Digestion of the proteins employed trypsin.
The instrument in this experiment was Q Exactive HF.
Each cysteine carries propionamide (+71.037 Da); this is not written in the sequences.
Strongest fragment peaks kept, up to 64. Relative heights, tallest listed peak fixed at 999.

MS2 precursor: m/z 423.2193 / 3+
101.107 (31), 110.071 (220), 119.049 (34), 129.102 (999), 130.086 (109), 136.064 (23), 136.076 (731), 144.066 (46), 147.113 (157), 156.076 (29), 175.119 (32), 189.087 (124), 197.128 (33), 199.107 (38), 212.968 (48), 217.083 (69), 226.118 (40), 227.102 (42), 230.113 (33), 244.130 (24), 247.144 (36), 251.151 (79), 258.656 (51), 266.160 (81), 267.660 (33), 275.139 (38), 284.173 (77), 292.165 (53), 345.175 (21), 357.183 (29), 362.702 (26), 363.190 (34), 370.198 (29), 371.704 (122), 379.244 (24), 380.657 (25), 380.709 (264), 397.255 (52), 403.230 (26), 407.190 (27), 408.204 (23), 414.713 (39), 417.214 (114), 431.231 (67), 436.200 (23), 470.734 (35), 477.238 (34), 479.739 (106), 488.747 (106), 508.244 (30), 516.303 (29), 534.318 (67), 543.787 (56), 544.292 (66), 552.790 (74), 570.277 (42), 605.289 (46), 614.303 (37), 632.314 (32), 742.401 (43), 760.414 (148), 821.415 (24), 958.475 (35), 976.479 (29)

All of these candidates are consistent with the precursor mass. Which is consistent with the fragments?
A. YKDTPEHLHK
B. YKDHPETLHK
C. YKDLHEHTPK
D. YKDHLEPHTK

A = YKDTPEHLHK. b and y ions matched in the spectrum: 16 for A, 11 for B, 7 for C and 8 for D.

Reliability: very strong
What each peak is: 147.11 is y1 | 284.17 is y2 | 397.26 is y3 | 534.32 is y4 | 267.66 is y4^2+ | 760.41 is y6 | 380.71 is y6^2+ | 431.23 is y7^2+ | 976.48 is y8 | 488.75 is y8^2+ | 552.79 is y9^2+ | 292.17 is b2 | 407.19 is b3 | 508.24 is b4 | 605.29 is b5 | 436.20 is b7^2+ | 129.10 is y1-H2O | 130.09 is y1-NH3 | 266.16 is y2-H2O | 379.24 is y3-H2O | 516.30 is y4-H2O | 742.40 is y6-H2O | 371.70 is y6-H2O^2+ | 958.48 is y8-H2O | 479.74 is y8-H2O^2+ | 543.79 is y9-H2O^2+ | 275.14 is b2-NH3 | 417.21 is prec-H2O^3+ | 189.09 is DT-CO internal | 199.11 is TP internal | 217.08 is DT internal | 227.10 is PE internal | 244.13 is KD internal | 251.15 is HL internal | 345.18 is KDT internal | 614.30 is PEHLH internal | 101.11 is imm K | 110.07 is imm H | 136.08 is imm Y | 544.29 is y9-H2O^2+ iso1